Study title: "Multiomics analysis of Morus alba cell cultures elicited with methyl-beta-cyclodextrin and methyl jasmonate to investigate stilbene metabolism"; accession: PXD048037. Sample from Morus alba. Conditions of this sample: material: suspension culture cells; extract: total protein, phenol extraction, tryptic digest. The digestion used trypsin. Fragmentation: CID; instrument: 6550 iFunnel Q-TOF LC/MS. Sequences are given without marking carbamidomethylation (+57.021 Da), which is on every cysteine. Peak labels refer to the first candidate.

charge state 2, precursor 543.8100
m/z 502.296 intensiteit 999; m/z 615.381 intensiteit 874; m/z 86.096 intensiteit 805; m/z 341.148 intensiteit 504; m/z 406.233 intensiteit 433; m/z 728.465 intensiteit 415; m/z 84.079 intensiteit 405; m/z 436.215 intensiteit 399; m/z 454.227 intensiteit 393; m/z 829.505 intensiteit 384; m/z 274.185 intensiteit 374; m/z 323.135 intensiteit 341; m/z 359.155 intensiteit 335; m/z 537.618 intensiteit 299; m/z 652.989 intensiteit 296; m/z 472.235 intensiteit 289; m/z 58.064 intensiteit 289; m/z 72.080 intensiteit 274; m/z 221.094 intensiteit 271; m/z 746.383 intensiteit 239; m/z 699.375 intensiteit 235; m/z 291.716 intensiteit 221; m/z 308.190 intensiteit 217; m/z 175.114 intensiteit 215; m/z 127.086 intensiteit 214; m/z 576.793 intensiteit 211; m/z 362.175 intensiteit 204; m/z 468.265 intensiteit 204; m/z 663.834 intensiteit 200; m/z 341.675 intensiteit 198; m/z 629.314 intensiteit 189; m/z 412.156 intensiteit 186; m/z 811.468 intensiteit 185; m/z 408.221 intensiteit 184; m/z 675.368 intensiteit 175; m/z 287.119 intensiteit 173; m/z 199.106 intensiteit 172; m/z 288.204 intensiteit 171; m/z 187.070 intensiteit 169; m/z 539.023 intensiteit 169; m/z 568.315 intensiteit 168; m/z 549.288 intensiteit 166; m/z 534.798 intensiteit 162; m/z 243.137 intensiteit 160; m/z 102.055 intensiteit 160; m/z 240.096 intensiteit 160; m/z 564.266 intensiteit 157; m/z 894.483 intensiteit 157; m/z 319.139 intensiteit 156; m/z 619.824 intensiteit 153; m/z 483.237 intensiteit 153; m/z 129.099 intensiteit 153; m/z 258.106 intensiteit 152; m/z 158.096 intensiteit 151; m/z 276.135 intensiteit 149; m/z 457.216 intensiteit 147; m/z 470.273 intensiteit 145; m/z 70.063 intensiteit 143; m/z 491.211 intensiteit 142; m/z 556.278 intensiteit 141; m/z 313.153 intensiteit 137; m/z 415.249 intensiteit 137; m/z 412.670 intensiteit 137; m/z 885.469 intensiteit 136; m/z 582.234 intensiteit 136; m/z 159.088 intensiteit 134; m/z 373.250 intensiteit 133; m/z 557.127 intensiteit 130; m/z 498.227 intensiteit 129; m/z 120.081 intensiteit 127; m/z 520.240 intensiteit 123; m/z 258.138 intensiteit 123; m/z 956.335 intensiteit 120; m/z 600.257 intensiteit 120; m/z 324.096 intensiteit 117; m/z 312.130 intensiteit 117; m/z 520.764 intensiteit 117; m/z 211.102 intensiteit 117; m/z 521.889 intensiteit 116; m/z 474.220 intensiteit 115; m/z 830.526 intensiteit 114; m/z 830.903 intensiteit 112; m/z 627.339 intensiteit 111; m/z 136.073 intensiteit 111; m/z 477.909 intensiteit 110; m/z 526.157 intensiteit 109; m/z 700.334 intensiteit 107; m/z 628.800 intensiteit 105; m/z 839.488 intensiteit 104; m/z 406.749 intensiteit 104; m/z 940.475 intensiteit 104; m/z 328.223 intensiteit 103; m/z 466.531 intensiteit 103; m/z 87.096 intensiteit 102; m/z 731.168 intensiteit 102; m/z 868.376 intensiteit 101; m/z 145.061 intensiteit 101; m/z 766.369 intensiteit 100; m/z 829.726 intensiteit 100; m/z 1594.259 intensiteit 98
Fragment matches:
y2 +VR	274.19
y3 +V	373.25
y4 +E	502.30
y5 +I	615.38
y5²⁺	308.19
y6 +L	728.47
y7 +T	829.51
b2 +EG	187.07
b3 +A	258.11
b4 +T	359.16
b5 +L	472.24
y7-NH3²⁺	406.75
y9-H2O²⁺	470.27
b3-H2O	240.10
b4-H2O	341.15
b5-H2O	454.23
b9-H2O	894.48
a1	102.06
precursor-H2O²⁺	534.80
internal TLI	328.22
imm(V)	72.08
imm(L/I)	86.10
Hits:
  EGATLIEVVR	99%
Modifications: none
Elemental formula: C47H83N13O16
Mass error: -2.4 ppm